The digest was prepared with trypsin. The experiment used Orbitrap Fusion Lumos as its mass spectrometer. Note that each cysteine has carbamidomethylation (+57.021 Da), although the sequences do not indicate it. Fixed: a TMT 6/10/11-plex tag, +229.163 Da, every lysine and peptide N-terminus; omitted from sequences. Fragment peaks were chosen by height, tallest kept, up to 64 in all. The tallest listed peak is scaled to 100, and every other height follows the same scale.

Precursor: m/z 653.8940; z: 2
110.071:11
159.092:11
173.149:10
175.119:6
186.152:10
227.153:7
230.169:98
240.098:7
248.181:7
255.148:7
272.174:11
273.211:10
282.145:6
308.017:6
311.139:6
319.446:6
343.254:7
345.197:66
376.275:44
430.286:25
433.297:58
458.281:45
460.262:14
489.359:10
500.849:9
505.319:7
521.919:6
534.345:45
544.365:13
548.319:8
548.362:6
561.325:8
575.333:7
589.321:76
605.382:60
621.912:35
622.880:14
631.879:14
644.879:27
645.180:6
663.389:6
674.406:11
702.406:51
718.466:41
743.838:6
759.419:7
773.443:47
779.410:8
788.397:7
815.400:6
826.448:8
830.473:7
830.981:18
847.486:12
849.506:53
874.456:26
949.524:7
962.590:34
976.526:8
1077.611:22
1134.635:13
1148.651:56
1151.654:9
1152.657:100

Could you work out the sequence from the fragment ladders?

The precursor ion at m/z 653.8940 carries charge 2+, so its neutral mass is 1305.773 Da.

In the y series, reading runs from the C-terminus and begins at water plus a proton (19.018):
y1 376.275: +357.257 = K(+229.16)
y2 433.297: +57.022 = G
y3 534.345: +101.048 = T
y4 605.382: +71.037 = A
y5 718.466: +113.084 = L/I
y6 849.506: +131.040 = M
y7 962.590: +113.084 = L/I
What is left from the last y ion to MH+: 344.19 = D with the terminal +229.16

The b series is read from the N-terminus and starts from a proton (1.007):
b1 345.197: +344.190 = D with the terminal +229.16
b2 458.281: +113.084 = L/I
b3 589.321: +131.040 = M
b4 702.406: +113.085 = L/I
b5 773.443: +71.037 = A
Gap from the last b ion to MH+ - H2O: 515.33 = a gap, not read here

The matching peptide is DIMLATGK; 1305.773 Da is its calculated mass. The ladders do not distinguish L from I.

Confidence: 99%
Identified fragments: 376.28 y1, 433.30 y2, 534.35 y3, 605.38 y4, 718.47 y5, 849.51 y6, 962.59 y7, 345.20 b1, 458.28 b2, 589.32 b3, 702.41 b4, 773.44 b5, 430.29 a2, 561.33 a3, 674.41 a4, 230.17 cleaved tag
Looks chimeric with: TEWLDGK (2+), giving 460.26 b2, 759.42 b4, 847.49 y5, 874.46 b5, 976.53 y6